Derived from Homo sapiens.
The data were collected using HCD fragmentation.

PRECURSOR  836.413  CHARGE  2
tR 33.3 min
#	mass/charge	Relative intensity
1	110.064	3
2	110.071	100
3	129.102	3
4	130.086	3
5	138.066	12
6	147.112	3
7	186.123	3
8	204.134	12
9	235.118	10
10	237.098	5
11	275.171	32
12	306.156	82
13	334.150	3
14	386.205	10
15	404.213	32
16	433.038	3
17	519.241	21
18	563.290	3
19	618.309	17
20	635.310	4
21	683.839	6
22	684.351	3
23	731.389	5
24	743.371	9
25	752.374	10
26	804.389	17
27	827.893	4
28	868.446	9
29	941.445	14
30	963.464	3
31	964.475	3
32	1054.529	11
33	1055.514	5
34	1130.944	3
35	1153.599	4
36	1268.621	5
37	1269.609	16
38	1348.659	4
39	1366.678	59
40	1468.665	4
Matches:
1. PAHPNTLHWVDEAGK | confident
Modifications: none
Monoisotopic mass: 1670.8165 Da
Share of listed intensity explained: 91%
Bond coverage: 12 of 14
Organism: Homo sapiens
Order taken from the database: P1-A2, N5-T6
Explained peaks: 147.112: y(1)+, 204.134: y(2)+, 275.171: y(3)+, 404.213: y(4)+, 519.241: y(5)+, 804.389: y(7)+, 941.445: y(8)+, 1269.609: y(11)+, 635.310: y(11)++, 1366.678: y(12)+, 683.839: y(12)++, 752.374: y(13)++, 306.156: b(3)+, 618.309: b(6)+, 731.389: b(7)+, 868.446: b(8)+, 1054.529: b(9)+, 1153.599: b(10)+, 1268.621: b(11)+, 129.102: y(1)-H2O+, 130.086: y(1)-NH3+, 186.123: y(2)-H2O+, 386.205: y(4)-H2O+, 1348.659: y(12)-H2O+, 743.371: y(13)-H2O++, 827.893: precursor-NH3++, 235.118: int(HP), 563.290: int(PNTLH), 110.071: immonium H